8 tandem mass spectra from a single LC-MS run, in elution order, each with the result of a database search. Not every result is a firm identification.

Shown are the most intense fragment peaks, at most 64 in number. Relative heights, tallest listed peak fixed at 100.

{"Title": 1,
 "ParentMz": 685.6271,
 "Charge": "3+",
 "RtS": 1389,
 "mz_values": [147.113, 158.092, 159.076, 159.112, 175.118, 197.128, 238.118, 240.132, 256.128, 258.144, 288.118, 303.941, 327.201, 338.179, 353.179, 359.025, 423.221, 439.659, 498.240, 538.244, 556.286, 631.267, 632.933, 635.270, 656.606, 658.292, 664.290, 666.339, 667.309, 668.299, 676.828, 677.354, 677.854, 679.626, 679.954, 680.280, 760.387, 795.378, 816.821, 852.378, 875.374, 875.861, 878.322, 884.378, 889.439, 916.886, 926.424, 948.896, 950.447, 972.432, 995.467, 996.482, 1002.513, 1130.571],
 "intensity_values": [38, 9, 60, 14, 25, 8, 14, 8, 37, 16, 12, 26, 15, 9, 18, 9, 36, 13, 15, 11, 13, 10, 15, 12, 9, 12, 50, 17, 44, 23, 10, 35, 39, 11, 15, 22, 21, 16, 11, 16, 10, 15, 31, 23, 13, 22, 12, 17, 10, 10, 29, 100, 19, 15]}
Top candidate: SAETEKEM(ox)ANMKEDFEK with a sodium ion in place of a proton (+21.982 Da) (unlocalised) - fairly confident, 85% or SAETEKEMANM(ox)KEDFEK with a sodium ion in place of a proton (+21.982 Da); the site is not settled - doubtful, 5%
Neutral mass: 2053.859 Da
Marked peaks, assuming the first: 147.113 is y1; 423.221 is y3; 538.244 is y4; 795.378 is y6; 926.424 is y7; 884.378 is y14^2+; 948.896 is y15^2+; 632.933 is y15^3+; 159.076 is b2; 288.118 is b3; 668.299 is b6; 816.821 is b14^2+; 258.144 is y2-18; 852.378 is y14-64^2+; 875.374 is y14-18^2+; 875.861 is y14-17^2+; 664.290 is prec-64^3+; 679.626 is prec-18^3+; 679.954 is prec-17^3+

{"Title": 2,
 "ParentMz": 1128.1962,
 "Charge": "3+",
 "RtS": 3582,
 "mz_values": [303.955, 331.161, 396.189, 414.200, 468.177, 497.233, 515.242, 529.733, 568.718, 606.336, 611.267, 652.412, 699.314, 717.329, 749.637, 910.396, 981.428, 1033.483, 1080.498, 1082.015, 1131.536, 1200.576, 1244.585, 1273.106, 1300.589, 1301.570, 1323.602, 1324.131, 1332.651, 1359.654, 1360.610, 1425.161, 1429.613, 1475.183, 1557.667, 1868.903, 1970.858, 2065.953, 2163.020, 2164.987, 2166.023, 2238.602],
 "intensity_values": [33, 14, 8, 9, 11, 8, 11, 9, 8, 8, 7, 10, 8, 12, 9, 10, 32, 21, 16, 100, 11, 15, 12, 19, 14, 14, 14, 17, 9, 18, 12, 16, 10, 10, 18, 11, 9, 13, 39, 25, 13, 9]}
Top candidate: TQTTTMATGPEVPPPWKQEGYVASSTEAEMR picked at isotope +2 - fairly confident, 90%
Elemental formula: C145H226N38O51S2; Calculated monoisotopic mass: 3379.5701 Da; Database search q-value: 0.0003; Neutral mass: 3381.567 Da (M+2 peak); Order taken from the database: T1-T3, T5-A7, P10-E11, P14-K17, G20-Y21, S24-R31
Marked peaks: 910.396 is y8; 981.428 is y9; 1080.498 is y10; 1300.589 is y12; 1429.613 is y13; 1557.667 is y14; 2065.953 is y18; 1033.483 is y18^2+; 2163.020 is y19; 1082.015 is y19^2+; 1131.536 is y20^2+; 1244.585 is y22^2+; 1273.106 is y23^2+; 1323.602 is y24^2+; 1475.183 is y27^2+; 331.161 is b3; 1200.576 is b22^2+; 414.200 is b4-18; 515.242 is b5-18; 717.329 is b7-18; 606.336 is int. PPPWK

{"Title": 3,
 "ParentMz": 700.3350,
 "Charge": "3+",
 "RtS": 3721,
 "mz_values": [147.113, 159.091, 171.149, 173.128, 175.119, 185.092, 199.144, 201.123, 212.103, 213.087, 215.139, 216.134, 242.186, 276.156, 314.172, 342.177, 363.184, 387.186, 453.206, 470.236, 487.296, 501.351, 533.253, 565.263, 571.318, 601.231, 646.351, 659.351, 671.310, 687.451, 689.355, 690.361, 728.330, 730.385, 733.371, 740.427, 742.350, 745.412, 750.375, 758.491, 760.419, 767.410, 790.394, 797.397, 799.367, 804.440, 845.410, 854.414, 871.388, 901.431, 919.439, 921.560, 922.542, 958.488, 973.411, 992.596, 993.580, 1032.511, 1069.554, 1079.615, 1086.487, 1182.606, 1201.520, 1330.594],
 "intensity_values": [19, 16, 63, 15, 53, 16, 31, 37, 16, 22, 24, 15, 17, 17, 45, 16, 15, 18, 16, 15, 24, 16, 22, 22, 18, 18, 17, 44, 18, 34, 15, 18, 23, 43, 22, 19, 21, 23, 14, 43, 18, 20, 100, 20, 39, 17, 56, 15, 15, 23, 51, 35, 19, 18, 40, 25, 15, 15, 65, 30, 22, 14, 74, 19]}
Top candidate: VGNAQPSLPDC(cam)LDAGDLAQR picked at isotope +2 - leaning, 75% or VGNAQ(deam)PSLPDC(cam)LDAGDLAQR picked at isotope +1 - doubtful, 10% or another sequence or form - doubtful, 15%
Neutral mass: 2097.983 Da (M+2 peak)
Marked peaks, assuming the first: 175.119 is y1; 487.296 is y4; 659.351 is y6; 730.385 is y7; 845.410 is y8; 958.488 is y9; 1330.594 is y12; 342.177 is b4; 470.236 is b5; 767.410 is b8; 453.206 is b5-17; 750.375 is b8-17

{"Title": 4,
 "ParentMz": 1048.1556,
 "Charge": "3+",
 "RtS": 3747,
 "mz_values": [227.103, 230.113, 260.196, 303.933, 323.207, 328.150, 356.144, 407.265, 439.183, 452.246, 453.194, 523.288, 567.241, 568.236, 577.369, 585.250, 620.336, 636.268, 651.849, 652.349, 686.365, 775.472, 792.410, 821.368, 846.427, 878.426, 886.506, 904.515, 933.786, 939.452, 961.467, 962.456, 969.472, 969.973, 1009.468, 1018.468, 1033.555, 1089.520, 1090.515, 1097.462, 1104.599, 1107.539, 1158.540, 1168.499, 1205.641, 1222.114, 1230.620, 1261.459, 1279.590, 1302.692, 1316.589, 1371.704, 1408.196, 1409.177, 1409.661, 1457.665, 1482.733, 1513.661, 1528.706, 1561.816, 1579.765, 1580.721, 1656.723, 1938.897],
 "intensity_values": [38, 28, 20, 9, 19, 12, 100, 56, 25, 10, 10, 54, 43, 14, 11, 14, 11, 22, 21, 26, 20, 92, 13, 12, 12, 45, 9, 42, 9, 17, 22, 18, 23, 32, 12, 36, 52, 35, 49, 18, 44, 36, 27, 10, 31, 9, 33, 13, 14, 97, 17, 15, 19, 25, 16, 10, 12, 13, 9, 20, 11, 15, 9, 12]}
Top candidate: QTPEEPPKEAPPEDQS(ph)PTAEEPTGIFLK - confident, 98%
Elemental formula: C135H209N32O52P; Calculated monoisotopic mass: 3141.4431 Da; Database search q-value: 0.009; Neutral mass: 3141.445 Da; Order taken from the database: Q1-T2, P3-E5, P6-A10, P11-S16, P22-T23, G24-I25, L27-K28
Marked peaks: 260.196 is y2; 407.265 is y3; 577.369 is y5; 775.472 is y7; 904.515 is y8; 1033.555 is y9; 1104.599 is y10; 1205.641 is y11; 1302.692 is y12; 651.849 is y12^2+; 1018.468 is y18^2+; 1279.590 is y23^2+; 230.113 is b2; 585.250 is b5; 1107.539 is b10; 886.506 is y8-18; 1371.704 is y13-98; 686.365 is y13-98^2+; 1580.721 is y14-17; 969.472 is y18-98^2+; 1009.468 is y18-18^2+; 1230.620 is y23-98^2+; 1408.196 is y26-98^2+; 439.183 is b4-17; 567.241 is b5-18; 1089.520 is b10-18; 1090.515 is b10-17; 1656.723 is b15-17; 227.103 is int. PE; 323.207 is int. PPK; 328.150 is int. TPE; 356.144 is int. PEE; 453.194 is int. PEEP; 523.288 is int. PPKEA; 620.336 is int. PPKEAP; 652.349 is y12^2+ isotope; 969.973 is y18-98^2+ isotope

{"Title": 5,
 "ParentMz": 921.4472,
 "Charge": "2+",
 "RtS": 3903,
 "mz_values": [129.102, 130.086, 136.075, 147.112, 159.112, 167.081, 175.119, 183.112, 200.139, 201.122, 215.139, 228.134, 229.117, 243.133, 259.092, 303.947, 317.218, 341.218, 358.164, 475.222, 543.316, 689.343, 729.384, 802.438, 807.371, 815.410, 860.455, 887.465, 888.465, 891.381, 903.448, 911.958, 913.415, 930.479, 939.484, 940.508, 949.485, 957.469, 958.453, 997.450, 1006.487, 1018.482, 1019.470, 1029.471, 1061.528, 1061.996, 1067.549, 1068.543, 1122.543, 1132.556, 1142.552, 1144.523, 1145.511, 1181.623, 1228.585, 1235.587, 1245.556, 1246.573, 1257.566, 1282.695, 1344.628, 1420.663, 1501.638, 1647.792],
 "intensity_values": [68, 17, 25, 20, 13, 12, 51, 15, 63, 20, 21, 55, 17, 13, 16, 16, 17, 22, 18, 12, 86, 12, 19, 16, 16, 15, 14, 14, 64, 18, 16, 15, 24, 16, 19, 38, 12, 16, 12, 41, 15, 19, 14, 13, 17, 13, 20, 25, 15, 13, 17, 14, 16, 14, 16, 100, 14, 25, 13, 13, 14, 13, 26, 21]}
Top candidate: GKYFVTFPYPYMNGR picked at isotope +2 - tentative, 45% or MPENVASRSGAPTAGPGSR - doubtful, 15% or KGYFVTFPYPYMNGR picked at isotope +2 - doubtful, 10% or another sequence or form - doubtful, 30%
Neutral mass: 1840.880 Da (M+2 peak)
Marked peaks, assuming the first: 175.119 is y1; 997.450 is y8; 1144.523 is y9; 1245.556 is y10; 1344.628 is y11; 940.508 is b8; 1647.792 is b14-18; 136.075 is imm. Y

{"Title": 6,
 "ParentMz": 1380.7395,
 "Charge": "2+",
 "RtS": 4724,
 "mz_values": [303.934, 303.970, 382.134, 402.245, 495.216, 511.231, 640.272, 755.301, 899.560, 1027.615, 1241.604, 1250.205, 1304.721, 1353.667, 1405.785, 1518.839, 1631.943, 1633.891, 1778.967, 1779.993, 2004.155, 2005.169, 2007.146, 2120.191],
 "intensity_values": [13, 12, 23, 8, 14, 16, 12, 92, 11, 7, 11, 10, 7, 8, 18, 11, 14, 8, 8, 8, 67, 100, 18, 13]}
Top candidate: MEIHEDPKFLITNYQGILTLNIR picked at isotope +2 - fairly confident, 90%
Elemental formula: C125H200N32O36S; Calculated monoisotopic mass: 2757.4524 Da; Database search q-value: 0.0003; Neutral mass: 2759.464 Da (M+2 peak); Order taken from the database: M1-H4, P7-F9, N13-Y14, G16-L20, N21-R23
Marked peaks: 402.245 is y3; 899.560 is y8; 1027.615 is y9; 1304.721 is y11; 1405.785 is y12; 1518.839 is y13; 1631.943 is y14; 2004.155 is y17; 511.231 is b4; 640.272 is b5; 755.301 is b6; 1353.667 is b11; 382.134 is int. HED; 495.216 is int. IHED; 2005.169 is y17 isotope

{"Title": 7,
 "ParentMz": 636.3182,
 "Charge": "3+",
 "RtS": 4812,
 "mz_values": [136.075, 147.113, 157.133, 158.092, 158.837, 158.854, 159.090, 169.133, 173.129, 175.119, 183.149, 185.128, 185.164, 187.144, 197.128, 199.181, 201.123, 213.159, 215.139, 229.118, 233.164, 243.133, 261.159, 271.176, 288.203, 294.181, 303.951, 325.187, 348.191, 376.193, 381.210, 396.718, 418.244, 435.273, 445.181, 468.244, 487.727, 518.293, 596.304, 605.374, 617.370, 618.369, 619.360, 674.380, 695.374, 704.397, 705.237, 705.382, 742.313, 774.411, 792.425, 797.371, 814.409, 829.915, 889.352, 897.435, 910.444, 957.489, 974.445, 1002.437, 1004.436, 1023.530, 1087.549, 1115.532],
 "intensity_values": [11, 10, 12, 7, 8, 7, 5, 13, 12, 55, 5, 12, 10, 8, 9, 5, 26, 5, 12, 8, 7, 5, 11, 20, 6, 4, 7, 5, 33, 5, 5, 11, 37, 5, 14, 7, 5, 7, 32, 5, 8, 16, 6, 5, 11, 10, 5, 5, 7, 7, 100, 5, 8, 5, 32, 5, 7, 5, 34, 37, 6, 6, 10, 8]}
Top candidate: LAMQEFM(ox)ILPVGASSFK and a sodium ion in place of a proton (+21.982 Da), position not fixed by the fragments - leaning, 75% or LAM(ox)QEFMILPVGASSFK plus a sodium ion in place of a proton (+21.982 Da), site not determined - doubtful, 15%
Neutral mass: 1905.933 Da
Marked peaks, assuming the first: 147.113 is y1; 294.181 is y2; 381.210 is y3; 468.244 is y4; 596.304 is y6; 695.374 is y7; 348.191 is y7^2+; 792.425 is y8; 396.718 is y8^2+; 897.435 is y16^2+; 185.128 is b2; 742.313 is b6; 889.352 is b7; 1002.437 is b8; 1115.532 is b9; 774.411 is y8-18; 157.133 is a2; 974.445 is a8; 169.133 is int. PV-28; 197.128 is int. PV; 325.187 is int. PVGA

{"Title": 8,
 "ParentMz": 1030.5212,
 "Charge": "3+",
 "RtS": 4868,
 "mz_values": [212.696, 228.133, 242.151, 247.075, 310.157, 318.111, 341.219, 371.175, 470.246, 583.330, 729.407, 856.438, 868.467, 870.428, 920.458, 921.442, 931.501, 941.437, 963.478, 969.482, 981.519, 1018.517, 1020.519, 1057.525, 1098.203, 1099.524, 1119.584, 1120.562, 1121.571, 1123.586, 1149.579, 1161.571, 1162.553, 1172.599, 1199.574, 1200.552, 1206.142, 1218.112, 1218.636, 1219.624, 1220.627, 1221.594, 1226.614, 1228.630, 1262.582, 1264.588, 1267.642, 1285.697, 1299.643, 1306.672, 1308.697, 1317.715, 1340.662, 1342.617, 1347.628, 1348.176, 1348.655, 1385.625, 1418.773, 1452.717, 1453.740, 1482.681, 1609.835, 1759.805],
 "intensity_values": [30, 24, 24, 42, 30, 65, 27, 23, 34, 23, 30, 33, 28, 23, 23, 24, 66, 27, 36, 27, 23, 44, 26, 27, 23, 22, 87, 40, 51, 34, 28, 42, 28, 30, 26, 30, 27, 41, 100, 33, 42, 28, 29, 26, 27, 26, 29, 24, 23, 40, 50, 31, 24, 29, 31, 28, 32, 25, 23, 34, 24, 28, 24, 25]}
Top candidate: GQPLC(cam)VLSAMK(bio)METVVTSPMEGTIRK - doubtful, 25% or another sequence or form - leaning, 75%
Neutral mass: 3088.542 Da
Marked peaks: 931.501 is y8; 1018.517 is y9; 1119.584 is y10; 1218.636 is y11; 1317.715 is y12; 1418.773 is y13; 1161.571 is y19^2+; 1218.112 is y20^2+; 1267.642 is y21^2+; 1452.717 is y24^2+; 1057.525 is b10; 318.111 is int. MEG; 371.175 is int. PLC(cam); 470.246 is int. PLC(cam)V; 583.330 is int. PLC(cam)VL

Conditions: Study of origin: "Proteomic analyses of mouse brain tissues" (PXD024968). Sample from Mus musculus. Tissue proteins run briefly into an SDS-PAGE gel, single band excised, trypsin digested; label-free shotgun LC-MS/MS on a Q Exactive HF; Mascot search against mouse SwissProt. Enzyme used for proteolysis: trypsin. Note that the data were acquired on Q Exactive HF with HCD fragmentation.